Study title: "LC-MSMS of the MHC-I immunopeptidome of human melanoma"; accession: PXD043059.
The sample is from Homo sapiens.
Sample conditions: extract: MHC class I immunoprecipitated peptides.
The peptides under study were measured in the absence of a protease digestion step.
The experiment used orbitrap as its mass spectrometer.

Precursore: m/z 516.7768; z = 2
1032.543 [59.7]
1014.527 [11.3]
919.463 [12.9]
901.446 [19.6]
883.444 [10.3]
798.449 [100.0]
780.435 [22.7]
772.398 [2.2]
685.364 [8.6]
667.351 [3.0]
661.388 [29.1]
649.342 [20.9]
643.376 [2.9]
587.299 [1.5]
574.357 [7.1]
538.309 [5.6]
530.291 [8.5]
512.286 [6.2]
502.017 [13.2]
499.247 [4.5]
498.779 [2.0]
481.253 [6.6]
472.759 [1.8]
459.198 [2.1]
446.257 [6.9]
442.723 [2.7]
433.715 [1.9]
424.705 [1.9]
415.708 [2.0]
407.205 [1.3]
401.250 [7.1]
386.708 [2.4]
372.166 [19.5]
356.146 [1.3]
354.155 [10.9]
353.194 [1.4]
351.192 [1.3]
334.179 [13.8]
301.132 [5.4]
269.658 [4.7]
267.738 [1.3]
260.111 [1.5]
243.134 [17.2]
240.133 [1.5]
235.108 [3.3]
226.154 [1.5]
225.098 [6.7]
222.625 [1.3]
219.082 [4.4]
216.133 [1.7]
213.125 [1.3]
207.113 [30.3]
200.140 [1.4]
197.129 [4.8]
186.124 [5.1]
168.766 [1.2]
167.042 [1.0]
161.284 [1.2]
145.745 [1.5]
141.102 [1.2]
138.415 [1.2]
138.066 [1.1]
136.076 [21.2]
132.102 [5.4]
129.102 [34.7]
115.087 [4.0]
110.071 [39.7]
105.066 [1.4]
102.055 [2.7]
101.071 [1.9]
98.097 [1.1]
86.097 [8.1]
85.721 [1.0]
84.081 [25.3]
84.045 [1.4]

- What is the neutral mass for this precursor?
  1031.539 Da, obtained as 2 × (m/z − 1.00728).

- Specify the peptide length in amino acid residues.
  9 residues.

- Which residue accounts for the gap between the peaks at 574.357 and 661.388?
  The distance between the peaks is 87.031, which fits the residue mass of serine (S), 87.032.

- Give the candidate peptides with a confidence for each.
  AYHSKGKEL
Confidence: secure, 99%

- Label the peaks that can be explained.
  immonium E-H2O 84.045
immonium K-NH3 84.081
immonium L/I 86.097
immonium E 102.055
immonium H 110.071
y1 132.102
immonium Y 136.076
internal-KG 186.124
a2 207.113
internal-SK 216.133
internal-HS 225.098
b2 235.108
y2-H2O 243.134
internal-YH 301.132
internal-HSK 353.194
b3-H2O 354.155
b3 372.166
b7++ 386.708
internal-SKGK 401.250
b8-NH3++ 442.723
y4 446.257
b4 459.198
y8++ 481.253
y5 574.357
b5 587.299
y6-H2O 643.376
y6 661.388
b7 772.398
y7-H2O 780.435
y7 798.449
b8-H2O 883.444
b8 901.446
precursor 1032.543

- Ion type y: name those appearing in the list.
  y1, y4, y5, y6, y7 and y8.

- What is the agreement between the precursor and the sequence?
  The expected m/z is 516.7773, making the error -0.9 ppm.

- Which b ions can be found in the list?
  b2, b3, b4, b5, b7 and b8.

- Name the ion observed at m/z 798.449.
  Assignment for m/z 798.449: y7, i.e. the last 7 residues (HSKGKEL), charge 1+.